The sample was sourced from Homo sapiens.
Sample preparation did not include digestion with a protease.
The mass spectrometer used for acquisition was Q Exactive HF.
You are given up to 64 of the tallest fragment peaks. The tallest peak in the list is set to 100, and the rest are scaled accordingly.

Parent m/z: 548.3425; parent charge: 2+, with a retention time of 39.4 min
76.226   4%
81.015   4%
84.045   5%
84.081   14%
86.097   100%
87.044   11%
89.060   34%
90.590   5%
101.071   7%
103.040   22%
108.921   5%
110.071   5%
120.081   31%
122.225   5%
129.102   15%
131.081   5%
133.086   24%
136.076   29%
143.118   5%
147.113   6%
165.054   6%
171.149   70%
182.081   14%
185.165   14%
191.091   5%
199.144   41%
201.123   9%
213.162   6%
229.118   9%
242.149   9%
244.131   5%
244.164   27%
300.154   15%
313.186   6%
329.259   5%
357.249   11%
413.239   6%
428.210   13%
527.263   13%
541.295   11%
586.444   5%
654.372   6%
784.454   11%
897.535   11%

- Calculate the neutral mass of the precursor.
  By the relation M = (m/z − 1.00728) × 2, M is 1094.670 Da.

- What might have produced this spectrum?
  VVLDALQLPK
Confidence: 99%
Alternatives: none

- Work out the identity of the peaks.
  84.045,immonium Q-NH3
84.081,immonium K-NH3
86.097,immonium L/I
101.071,immonium Q
129.102,y1-H2O+
147.113,y1+
171.149,a2+
199.144,b2+
201.123,internal LD-CO
229.118,internal LD
242.149,internal LQ
244.164,y2+
300.154,internal LDA
313.186,internal ALQ
357.249,y3+
413.239,internal LDAL
428.210,internal DALQ
784.454,y7+
897.535,y8+

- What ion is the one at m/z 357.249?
  The ion y3+ accounts for m/z 357.249: the last 3 residues (LPK), charge 1+.

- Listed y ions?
  y1, y2, y3, y7 and y8.

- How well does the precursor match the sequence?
  The deviation from the calculated m/z of 548.3422 is +0.5 ppm.

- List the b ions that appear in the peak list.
  b2.